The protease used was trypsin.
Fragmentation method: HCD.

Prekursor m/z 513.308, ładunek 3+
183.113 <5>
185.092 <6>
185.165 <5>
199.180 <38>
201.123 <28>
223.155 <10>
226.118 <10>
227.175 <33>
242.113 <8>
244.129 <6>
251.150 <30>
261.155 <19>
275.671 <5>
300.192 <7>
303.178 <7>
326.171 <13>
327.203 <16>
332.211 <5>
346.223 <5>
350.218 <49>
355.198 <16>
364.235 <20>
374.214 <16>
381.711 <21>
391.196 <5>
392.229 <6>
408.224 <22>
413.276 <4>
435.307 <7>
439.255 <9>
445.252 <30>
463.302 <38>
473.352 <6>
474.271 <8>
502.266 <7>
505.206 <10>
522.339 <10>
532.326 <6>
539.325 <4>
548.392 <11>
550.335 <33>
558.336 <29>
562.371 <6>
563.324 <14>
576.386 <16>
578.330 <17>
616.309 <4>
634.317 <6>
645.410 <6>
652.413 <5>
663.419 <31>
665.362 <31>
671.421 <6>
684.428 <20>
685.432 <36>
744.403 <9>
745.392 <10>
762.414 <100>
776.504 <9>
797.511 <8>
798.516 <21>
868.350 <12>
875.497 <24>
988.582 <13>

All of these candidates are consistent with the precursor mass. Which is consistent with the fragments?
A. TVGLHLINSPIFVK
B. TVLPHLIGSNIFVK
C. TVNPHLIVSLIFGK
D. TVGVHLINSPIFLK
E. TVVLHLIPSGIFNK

The answer is E.

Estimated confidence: almost certain
Peak annotations: y2 +NK at 261.16 | y3 +F at 408.22 | y5 +GI at 578.33 | y6 +S at 665.36 | y7 +P at 762.41 | y7 2+ at 381.71 | y8 +I at 875.50 | y9 +L at 988.58 | y10 2+ +H at 563.32 | b2 +TV at 201.12 | b3 +V at 300.19 | b4 +L at 413.28 | b5 +H at 550.34 | b5 2+ at 275.67 | b6 +L at 663.42 | b6 2+ at 332.21 | b7 +I at 776.50 | y2-NH3 at 244.13 | y3-NH3 at 391.20 | y7-H2O at 744.40 | y7-NH3 at 745.39 | b2-H2O at 183.11 | b5-H2O at 532.33 | b6-H2O at 645.41 | a5 at 522.34 | int. PS at 185.09 | int. LI-CO at 199.18 | int. LH-CO at 223.16 | int. LI at 227.18 | int. PSG at 242.11 | int. LH at 251.15 | int. VLH at 350.22 | int. IPSG at 355.20 | int. LHL at 364.24 | int. VLHL at 463.30 | int. PSGIF at 502.27 | int. PSGIFN at 616.31